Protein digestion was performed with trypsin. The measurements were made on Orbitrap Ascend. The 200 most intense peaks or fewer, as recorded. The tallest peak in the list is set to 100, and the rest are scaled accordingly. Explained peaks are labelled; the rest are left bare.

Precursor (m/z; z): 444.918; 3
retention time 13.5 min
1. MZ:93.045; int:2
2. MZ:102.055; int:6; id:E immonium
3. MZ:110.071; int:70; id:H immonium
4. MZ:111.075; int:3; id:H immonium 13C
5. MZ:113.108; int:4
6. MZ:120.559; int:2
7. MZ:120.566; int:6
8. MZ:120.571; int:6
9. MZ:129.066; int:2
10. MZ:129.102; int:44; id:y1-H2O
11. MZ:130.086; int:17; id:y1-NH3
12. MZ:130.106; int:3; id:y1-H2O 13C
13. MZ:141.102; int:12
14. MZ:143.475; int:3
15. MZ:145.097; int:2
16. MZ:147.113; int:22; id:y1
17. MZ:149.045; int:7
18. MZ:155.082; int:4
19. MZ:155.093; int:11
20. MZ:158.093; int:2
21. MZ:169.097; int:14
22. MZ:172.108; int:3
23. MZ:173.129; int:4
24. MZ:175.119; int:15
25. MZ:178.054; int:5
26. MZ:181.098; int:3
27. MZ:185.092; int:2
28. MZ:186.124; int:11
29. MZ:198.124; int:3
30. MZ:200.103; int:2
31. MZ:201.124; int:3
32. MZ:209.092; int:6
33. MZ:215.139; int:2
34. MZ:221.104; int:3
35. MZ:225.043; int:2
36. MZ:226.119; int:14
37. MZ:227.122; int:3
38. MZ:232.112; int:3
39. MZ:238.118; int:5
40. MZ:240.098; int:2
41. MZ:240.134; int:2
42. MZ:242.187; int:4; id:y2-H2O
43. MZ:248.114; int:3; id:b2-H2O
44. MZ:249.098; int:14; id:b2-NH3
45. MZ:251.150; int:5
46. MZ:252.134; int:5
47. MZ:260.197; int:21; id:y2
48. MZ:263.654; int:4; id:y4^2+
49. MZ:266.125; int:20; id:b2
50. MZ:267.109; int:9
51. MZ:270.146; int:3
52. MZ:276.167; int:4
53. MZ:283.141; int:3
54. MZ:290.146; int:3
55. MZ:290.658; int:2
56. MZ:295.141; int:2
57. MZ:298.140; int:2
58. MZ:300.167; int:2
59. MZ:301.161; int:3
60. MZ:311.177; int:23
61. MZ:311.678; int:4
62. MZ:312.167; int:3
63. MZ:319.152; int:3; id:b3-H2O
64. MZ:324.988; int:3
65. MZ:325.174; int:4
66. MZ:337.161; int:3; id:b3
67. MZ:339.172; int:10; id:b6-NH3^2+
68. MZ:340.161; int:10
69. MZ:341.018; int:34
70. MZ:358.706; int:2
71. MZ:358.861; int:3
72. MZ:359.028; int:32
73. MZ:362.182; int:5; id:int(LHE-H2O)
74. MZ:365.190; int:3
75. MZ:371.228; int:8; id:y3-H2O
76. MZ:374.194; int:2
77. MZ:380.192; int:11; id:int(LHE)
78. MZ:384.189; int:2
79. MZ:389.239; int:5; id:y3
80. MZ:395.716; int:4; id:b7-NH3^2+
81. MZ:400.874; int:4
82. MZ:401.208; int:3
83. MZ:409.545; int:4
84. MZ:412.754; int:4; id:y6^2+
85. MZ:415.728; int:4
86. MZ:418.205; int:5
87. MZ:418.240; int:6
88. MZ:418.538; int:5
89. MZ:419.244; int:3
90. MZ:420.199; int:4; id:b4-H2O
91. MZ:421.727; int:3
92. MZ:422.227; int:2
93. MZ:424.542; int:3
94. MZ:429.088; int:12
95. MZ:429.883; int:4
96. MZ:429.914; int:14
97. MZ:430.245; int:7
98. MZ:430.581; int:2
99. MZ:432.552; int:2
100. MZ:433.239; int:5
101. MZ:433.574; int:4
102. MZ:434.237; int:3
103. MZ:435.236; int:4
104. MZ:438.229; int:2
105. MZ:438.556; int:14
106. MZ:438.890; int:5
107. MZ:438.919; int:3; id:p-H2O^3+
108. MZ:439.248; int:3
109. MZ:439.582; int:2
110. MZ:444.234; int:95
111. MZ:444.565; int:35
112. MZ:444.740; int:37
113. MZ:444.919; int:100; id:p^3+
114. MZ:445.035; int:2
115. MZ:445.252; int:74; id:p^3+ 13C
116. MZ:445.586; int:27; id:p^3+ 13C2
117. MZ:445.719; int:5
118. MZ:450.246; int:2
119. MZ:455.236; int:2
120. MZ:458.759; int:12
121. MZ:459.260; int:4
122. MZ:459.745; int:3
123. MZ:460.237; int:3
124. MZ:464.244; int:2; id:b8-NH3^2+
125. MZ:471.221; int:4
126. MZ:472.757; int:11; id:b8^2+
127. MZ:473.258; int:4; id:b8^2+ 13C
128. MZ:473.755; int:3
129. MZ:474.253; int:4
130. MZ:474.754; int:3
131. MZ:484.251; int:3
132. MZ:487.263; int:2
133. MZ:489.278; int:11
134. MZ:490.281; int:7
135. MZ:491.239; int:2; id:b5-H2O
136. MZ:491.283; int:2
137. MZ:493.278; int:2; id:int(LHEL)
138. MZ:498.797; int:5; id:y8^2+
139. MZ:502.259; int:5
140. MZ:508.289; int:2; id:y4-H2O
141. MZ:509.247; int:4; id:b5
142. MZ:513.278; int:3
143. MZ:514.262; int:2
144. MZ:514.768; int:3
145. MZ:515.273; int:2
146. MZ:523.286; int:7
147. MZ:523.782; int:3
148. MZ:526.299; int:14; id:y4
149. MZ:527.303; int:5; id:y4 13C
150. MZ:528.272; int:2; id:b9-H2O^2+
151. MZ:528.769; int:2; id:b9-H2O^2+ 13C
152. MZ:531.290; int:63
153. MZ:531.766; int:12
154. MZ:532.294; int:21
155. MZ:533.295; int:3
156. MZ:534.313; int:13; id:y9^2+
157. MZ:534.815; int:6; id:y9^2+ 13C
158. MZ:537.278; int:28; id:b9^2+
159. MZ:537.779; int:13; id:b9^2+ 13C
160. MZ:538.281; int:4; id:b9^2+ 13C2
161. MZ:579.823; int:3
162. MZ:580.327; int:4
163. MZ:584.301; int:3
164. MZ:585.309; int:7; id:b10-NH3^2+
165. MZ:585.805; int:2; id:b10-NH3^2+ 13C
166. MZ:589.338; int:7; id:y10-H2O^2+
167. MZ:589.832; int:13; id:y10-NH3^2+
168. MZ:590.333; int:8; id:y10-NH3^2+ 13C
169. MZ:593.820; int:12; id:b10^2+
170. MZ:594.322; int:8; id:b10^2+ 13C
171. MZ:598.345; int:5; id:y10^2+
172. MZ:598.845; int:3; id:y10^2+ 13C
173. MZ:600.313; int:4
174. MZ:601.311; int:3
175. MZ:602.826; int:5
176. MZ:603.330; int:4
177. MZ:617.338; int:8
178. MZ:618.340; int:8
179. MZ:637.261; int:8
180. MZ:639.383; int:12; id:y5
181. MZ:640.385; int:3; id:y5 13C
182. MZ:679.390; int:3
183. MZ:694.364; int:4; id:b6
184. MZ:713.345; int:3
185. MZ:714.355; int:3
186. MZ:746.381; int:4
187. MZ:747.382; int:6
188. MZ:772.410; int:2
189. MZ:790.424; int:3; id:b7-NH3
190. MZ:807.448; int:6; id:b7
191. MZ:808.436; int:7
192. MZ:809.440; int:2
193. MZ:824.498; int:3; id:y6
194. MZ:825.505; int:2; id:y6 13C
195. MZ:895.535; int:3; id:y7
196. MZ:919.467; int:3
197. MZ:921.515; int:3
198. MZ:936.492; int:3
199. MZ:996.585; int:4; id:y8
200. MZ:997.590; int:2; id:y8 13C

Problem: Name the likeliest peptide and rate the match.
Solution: HQATAK[Carbamidomethyl]LHELK
Certainty: 0.90

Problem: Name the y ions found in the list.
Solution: y1, y2, y3, y4, y5, y6, y7, y8, y9 and y10.